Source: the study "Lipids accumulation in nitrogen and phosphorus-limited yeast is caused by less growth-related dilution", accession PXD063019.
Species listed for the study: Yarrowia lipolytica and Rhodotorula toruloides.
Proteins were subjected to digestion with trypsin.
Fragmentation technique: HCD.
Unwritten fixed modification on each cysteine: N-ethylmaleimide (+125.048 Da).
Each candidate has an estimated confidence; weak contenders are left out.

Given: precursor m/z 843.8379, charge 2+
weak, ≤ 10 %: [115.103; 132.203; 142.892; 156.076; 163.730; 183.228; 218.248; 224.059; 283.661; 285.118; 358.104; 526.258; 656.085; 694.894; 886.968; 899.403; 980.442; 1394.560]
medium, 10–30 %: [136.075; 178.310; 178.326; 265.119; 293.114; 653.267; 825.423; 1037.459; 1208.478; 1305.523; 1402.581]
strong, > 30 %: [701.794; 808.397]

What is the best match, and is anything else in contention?
YECEGGDPANAGLEH [99%]

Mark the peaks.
{"808.397": "y(8)", "265.119": "a(2)", "1402.581": "b(13)", "1037.459": "y(11)", "136.075": "immonium Y", "293.114": "b(2)", "980.442": "y(10)", "285.118": "y(2)", "1394.560": "y(13)", "156.076": "y(1)", "526.258": "y(5)"}

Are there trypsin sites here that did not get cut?
No missed cleavages.